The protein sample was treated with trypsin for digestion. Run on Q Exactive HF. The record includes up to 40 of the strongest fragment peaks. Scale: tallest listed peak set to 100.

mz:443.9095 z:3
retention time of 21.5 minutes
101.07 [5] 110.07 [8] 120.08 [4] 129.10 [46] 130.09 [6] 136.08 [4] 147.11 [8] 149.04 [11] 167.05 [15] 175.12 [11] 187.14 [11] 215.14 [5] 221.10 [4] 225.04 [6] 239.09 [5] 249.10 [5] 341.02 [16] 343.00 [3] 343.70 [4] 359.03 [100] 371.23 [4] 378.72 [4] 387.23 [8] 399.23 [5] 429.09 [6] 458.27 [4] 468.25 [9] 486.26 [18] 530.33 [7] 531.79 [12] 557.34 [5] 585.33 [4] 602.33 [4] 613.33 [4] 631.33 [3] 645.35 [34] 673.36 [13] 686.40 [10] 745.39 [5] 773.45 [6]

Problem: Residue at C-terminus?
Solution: K, lysine.

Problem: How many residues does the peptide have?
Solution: The peptide is 11 residues long.

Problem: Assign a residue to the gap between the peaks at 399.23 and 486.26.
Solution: The gap amounts to 87.03; the matching residue is serine (S) at residue mass 87.03.

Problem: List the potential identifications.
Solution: RELSVNDQQIK
Reliability: very high
Not ruled out: none

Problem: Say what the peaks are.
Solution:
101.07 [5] [imm(Q)] 110.07 [8] [unknown] 120.08 [4] [unknown] 129.10 [46] [y1-18] 130.09 [6] [y1-17] 136.08 [4] [unknown] 147.11 [8] [y1] 149.04 [11] [unknown] 167.05 [15] [unknown] 175.12 [11] [unknown] 187.14 [11] [unknown] 215.14 [5] [unknown] 221.10 [4] [unknown] 225.04 [6] [unknown] 239.09 [5] [unknown] 249.10 [5] [unknown] 341.02 [16] [unknown] 343.00 [3] [unknown] 343.70 [4] [unknown] 359.03 [100] [unknown] 371.23 [4] [unknown] 378.72 [4] [unknown] 387.23 [8] [unknown] 399.23 [5] [b3] 429.09 [6] [unknown] 458.27 [4] [a4] 468.25 [9] [b4-18] 486.26 [18] [b4] 530.33 [7] [unknown] 531.79 [12] [unknown] 557.34 [5] [a5] 585.33 [4] [b5] 602.33 [4] [unknown] 613.33 [4] [y5-18] 631.33 [3] [y5] 645.35 [34] [unknown] 673.36 [13] [unknown] 686.40 [10] [unknown] 745.39 [5] [y6] 773.45 [6] [unknown]

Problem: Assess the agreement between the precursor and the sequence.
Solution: A theoretical m/z of 443.9089 puts the error at +1.4 ppm.

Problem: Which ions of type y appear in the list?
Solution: y1, y5 and y6.

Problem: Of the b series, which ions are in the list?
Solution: b3, b4 and b5.